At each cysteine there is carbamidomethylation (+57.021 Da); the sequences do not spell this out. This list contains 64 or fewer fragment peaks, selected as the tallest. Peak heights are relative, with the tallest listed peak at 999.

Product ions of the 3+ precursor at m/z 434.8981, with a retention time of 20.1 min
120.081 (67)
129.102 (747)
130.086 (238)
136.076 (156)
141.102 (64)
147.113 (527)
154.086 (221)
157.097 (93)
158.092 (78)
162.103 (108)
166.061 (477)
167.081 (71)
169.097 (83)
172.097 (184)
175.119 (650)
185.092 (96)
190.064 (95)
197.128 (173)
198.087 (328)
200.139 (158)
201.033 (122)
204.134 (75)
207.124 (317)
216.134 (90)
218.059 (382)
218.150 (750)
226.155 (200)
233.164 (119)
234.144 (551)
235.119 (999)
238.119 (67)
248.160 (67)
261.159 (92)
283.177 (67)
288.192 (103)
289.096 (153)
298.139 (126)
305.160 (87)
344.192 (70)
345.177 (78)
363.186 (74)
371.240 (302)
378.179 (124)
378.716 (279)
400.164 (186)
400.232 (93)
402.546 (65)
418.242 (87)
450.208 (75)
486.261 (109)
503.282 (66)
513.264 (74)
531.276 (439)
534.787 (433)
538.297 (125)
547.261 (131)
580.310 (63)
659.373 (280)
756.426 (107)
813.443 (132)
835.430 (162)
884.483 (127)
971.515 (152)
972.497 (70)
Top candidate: PHPSAGPKPAESK
Confidence: 0.99
Modified residues: none | Formula: C57H91N17O18 | Mass error: -0.3 ppm | Explained intensity: 49% | Backbone bonds with an ion: 11 of 12 | Protein: Tight junction protein 1 (TJP1, Q07157) | Position in protein: 1177-1189 | Species: Homo sapiens | Measured neutral mass: 1301.672 Da
Labelled peaks: 129.10: y1-H2O; 130.09: y1-NH3; 147.11: y1; 207.12: a2; 216.13: y2-H2O; 234.14: y2; 235.12: b2; 283.18: internal GPK; 298.14: internal PAE; 345.18: y3-H2O; 363.19: y3; 378.72: y7 2+; 402.55: y12 3+; 486.26: y10 2+; 513.26: y5-H2O; 531.28: y5; 534.79: y11 2+; 538.30: internal PSAGPK; 547.26: b6; 659.37: y6; 756.43: y7; 813.44: y8; 884.48: y9; 971.52: y10

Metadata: The analysed material came from Homo sapiens. The sample: clinical group: histologically normal; time: fetal; material: liver; extract: basic reversed-phase peptide fractionation; method: basic reversed-phase fractionation, LTQ Orbitrap Elite; fraction: 15. Fragmented using HCD.